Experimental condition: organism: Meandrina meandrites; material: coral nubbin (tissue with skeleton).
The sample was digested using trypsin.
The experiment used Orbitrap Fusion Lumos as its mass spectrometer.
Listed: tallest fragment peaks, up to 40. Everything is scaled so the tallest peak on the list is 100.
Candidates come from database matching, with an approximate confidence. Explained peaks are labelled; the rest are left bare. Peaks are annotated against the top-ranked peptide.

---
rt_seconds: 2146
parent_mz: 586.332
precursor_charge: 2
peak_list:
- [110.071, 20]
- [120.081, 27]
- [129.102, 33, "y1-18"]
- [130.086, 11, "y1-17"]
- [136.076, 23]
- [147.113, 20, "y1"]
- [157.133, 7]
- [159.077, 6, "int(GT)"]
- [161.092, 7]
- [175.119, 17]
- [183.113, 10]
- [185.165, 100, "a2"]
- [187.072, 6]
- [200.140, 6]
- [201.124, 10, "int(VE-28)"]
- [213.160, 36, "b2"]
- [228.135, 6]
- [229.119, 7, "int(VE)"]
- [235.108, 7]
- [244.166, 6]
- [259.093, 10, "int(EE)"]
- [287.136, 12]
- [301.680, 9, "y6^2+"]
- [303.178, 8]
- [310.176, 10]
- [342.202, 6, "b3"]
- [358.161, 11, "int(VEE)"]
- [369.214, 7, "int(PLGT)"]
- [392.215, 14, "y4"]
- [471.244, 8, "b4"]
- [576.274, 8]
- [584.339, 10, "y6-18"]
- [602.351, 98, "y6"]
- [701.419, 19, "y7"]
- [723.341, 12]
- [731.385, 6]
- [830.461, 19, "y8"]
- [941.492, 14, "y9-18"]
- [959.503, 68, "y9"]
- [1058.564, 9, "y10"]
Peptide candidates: {"LVEEVPLGTSK": 0.99}
Modifications: none
Chemical formula: C52H90N12O18
Calculated mass: 1170.6496 Da
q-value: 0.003
Precursor neutral mass: 1170.649 Da
Cleavage: one end was not made by the enzyme
Stretches of unproven order: P6-L7, G8-S10